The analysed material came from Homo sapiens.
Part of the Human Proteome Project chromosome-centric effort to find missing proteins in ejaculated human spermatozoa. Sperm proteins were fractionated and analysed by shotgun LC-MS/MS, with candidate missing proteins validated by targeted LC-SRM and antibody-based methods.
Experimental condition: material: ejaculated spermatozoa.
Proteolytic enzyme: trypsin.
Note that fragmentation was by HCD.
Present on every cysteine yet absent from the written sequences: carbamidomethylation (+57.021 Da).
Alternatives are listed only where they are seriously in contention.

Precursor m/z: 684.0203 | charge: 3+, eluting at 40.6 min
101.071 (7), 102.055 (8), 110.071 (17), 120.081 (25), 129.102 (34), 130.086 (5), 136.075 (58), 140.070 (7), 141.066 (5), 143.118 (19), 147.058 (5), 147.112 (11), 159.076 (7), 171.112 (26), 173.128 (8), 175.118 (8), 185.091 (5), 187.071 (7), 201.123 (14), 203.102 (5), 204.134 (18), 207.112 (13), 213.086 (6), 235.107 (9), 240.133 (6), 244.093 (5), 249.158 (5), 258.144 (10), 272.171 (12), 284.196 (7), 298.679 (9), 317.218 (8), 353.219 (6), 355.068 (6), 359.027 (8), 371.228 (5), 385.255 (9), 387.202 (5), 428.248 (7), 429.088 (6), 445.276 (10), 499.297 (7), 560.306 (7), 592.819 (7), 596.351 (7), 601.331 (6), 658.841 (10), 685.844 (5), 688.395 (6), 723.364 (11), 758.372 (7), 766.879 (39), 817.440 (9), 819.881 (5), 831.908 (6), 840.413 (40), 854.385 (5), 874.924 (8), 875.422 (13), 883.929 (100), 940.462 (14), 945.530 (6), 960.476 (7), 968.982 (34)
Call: LGISFSEDQQKEKDQLGK
Assignment confidence: very high, 99%
Mods: none
Cleavages seen: 16 of 17
Taxon: Homo sapiens
Neutral mass: 2049.039 Da
Order not shown by the fragments: none
Fragment matches: 147.112 = y1; 204.134 = y2; 317.218 = y3; 445.276 = y4; 560.306 = y5; 688.395 = y6; 817.440 = y7; 945.530 = y8; 601.331 = y10(2+); 658.841 = y11(2+); 723.364 = y12(2+); 766.879 = y13(2+); 840.413 = y14(2+); 883.929 = y15(2+); 940.462 = y16(2+); 968.982 = y17(2+); 171.112 = b2; 284.196 = b3; 371.228 = b4; 129.102 = y1-H2O; 130.086 = y1-NH3; 428.248 = y4-NH3; 592.819 = y10-NH3(2+); 758.372 = y13-NH3(2+); 831.908 = y14-NH3(2+); 874.924 = y15-H2O(2+); 875.422 = y15-NH3(2+); 960.476 = y17-NH3(2+); 353.219 = b4-H2O; 143.118 = a2; 173.128 = internal IS-CO; 201.123 = internal IS; 207.112 = internal SF-CO; 235.107 = internal SF; 240.133 = internal KE-H2O; 244.093 = internal DQ; 258.144 = internal KE; 101.071 = Q immonium; 102.055 = E immonium; 120.081 = F immonium